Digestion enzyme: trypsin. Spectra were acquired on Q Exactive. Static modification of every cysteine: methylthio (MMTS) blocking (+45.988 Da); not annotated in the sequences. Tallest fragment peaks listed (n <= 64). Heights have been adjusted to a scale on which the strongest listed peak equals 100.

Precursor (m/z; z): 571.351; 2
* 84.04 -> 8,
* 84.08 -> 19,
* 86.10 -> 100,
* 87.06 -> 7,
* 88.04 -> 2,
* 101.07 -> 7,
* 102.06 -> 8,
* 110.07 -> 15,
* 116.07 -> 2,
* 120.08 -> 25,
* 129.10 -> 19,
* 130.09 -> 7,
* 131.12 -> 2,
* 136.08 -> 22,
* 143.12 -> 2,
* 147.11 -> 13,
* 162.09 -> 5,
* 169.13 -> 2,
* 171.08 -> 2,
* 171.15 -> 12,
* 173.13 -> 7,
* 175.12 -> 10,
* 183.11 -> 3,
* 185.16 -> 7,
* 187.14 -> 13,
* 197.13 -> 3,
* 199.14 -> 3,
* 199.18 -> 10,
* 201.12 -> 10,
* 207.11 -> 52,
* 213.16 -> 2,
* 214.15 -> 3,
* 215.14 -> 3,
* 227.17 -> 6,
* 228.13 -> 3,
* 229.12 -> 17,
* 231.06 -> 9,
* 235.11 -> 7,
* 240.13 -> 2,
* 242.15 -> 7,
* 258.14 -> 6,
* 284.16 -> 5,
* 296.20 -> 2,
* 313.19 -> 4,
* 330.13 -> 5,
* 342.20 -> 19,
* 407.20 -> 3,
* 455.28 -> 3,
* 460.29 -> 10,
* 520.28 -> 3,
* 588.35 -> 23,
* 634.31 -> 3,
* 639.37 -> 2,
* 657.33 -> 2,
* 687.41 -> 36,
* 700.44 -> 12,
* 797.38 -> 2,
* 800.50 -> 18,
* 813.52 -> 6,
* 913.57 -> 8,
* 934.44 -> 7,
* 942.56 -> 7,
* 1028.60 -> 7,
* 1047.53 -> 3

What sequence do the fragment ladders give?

The precursor is at m/z 571.351, its charge is 2+, and its neutral mass is 1140.687 Da.

Stepping through the y ions from the C-terminus, beginning from water plus a proton (19.018):
y1 175.12: +156.10 = R
y? 460.29: +285.17 = residues not identified by this step
y? 588.35: +128.06 = Q
y? 687.41: +99.06 = V
y? 800.50: +113.09 = L/I
y? 913.57: +113.07 = L/I
y? 1028.60: +115.03 = D
The last y ion falls 113.09 short of MH+, which corresponds to L/I

b ions read from the N-terminal end; the starting point is a proton (1.007):
b2 229.12: +228.11 = a gap that could be D + L/I, or E + V, or M + P
b3 342.20: +113.08 = L/I
b4 455.28: +113.08 = L/I

Together the steps give LDLLVQ{285.17}R, with each open stretch written as its mass. L = Leu or Ile.

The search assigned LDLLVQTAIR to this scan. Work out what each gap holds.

Gap 285.17 -> TAI (285.169)
The peptide's calculated mass is 1140.687 Da.

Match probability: 99%
Marked peaks: 84.04 is immonium Q-NH3, 86.10 is immonium L/I, 88.04 is immonium D, 101.07 is immonium Q, 175.12 is y1, 185.16 is int LV-CO, 199.18 is int LL-CO, 201.12 is a2, 213.16 is int LV, 227.17 is int LL, 228.13 is int VQ, 229.12 is b2, 342.20 is b3, 455.28 is b4, 460.29 is y4, 588.35 is y5, 687.41 is y6, 800.50 is y7, 913.57 is y8, 1028.60 is y9